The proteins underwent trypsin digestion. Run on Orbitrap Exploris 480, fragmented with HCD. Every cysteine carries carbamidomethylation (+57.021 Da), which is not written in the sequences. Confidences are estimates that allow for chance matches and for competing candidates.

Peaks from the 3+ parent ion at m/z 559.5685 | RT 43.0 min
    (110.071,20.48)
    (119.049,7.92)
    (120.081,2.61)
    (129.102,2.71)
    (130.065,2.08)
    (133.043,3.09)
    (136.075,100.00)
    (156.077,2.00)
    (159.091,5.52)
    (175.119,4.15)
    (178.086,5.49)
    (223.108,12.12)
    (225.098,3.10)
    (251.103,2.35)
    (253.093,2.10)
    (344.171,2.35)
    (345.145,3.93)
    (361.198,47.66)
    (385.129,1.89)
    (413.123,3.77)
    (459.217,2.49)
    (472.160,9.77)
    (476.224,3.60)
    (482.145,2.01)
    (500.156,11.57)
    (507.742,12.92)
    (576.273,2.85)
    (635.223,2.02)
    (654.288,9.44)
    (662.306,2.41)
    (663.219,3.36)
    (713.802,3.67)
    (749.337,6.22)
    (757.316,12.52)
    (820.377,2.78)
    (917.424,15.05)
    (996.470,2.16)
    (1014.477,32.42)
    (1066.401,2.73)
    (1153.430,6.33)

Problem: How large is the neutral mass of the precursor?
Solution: It comes to 1675.684 Da, via (m/z − 1.00728) × 3.

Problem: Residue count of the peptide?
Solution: 13 amino acid residues.

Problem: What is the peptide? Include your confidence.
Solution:
- YSCDHPPASWDWR | high

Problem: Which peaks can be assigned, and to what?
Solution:
ion	m/z
Imm-Y	136.075
y2	361.198
y8	1014.477
Imm-H	110.071
y7	917.424
y8++	507.742
y12++	757.316
a2	223.108
int. SCDH	500.156
int. PPASWD	654.288
y5	749.337
Imm-W	159.091
y1	175.119
int. CDH	413.123
y11++	713.802
y3	476.224
b5	663.219
int. DH-CO	225.098
Imm-C(cam)	133.043
y9++	576.273
y6	820.377
y7++	459.217
y4	662.306
y2-NH3	344.171
b2	251.103
y8-H2O	996.470
int. DH	253.093
a5	635.223

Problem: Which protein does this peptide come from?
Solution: P34 probable thiol protease (P22895, Glycine max), residues 130 to 142 (shared; other genes: 2).

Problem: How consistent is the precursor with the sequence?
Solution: The theoretical value, m/z 559.5685, yields a relative error of -0.1 ppm.